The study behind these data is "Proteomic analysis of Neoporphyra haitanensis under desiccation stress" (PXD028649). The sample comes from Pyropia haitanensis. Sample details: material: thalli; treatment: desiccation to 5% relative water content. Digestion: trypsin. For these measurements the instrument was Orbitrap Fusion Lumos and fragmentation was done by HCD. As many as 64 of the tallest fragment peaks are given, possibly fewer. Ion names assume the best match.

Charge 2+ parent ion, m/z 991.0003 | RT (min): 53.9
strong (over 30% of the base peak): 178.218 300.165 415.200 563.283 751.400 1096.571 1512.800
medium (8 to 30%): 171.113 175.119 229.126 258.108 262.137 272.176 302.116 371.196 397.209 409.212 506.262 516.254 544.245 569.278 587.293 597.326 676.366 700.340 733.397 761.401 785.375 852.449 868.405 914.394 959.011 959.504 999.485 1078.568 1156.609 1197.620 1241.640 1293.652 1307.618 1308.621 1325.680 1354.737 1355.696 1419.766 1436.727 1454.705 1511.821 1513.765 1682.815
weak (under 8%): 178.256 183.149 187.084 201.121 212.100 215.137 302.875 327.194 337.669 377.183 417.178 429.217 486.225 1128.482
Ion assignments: {"y2 +DK": 262.137, "y3 +F": 409.212, "y4 +P": 506.262, "y5 +G": 563.283, "y6 +I": 676.366, "y10": 1156.609, "y11 +H": 1293.652, "b2 +GL": 171.113, "b12-CH4SO": 1241.640}
First choice: GLEIGM(ox)AHGYFLIGPFDK (prob. 0.90)
Modifications: oxidation on M6; Formula: C93H137N21O25S; Explained intensity: 15%; Cleavages seen: 8 of 17; Observed mass: 1979.986 Da; Stretches of unproven order: G1-L2, E3-A7, G9-L12, D17-K18
Probably mixed in: IWDIEQTPFTPGSISYK (2+, m/z 991.50): y3 397.209, b3 415.200, y5 597.326, y7 751.400, y8 852.449, y10 1096.571, y11 1197.620, y12 1325.680